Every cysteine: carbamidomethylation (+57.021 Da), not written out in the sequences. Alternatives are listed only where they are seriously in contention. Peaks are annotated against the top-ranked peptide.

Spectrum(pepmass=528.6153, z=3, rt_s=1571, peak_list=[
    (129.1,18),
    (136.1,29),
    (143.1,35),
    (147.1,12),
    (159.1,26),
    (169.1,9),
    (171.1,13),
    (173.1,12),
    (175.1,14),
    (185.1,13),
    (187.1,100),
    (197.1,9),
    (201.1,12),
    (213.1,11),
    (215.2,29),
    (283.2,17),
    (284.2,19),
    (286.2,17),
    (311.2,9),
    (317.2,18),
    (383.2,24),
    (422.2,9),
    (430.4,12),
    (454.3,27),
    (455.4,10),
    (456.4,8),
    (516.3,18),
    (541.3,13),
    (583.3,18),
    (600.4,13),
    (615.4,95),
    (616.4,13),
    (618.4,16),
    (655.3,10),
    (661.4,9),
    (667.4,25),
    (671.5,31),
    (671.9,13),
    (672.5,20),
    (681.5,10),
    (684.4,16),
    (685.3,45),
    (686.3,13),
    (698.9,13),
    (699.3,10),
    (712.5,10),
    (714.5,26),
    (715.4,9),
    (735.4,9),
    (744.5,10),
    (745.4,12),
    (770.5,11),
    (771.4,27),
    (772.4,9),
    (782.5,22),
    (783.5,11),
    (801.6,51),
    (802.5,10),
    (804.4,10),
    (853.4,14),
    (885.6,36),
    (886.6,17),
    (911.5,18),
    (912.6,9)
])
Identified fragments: 147.1 = y(1); 187.1 = a(2); 197.1 = b(2)-H2O; 215.2 = b(2); 284.2 = y(2); 383.2 = y(3); 454.3 = y(4); 455.4 = y(4) isotope; 655.3 = b(6)-H2O; 681.5 = y(6); 685.3 = y(12) 2+; 782.5 = y(7); 783.5 = y(7) isotope; 911.5 = y(8); 912.6 = y(8) isotope
Call: TIEESIETNLAVHK
Certainty: 99%
Elemental formula: C68H114N18O25
Calculated monoisotopic mass: 1582.8203 Da
Mass error: +2.4 ppm
Matched intensity: 29%
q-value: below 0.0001
Source protein: Enolase (eno, A9A429)
Protein positions: 166-179
Species: Nitrosopumilus maritimus
Precursor neutral mass: 1582.824 Da
Order not shown by the fragments: T1-I2, E3-I6, N9-L10

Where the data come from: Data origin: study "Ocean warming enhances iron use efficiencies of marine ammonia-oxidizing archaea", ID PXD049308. The sample was obtained from Nitrosopumilus maritimus SCM1. Sample details: strain: SCM1; material: whole cells; medium: trace metal clean medium with 1 mM ammonia. The peptides result from digestion with trypsin. Instrument of acquisition: Orbitrap Fusion. Fragment m/z values are accurate only to about 0.5.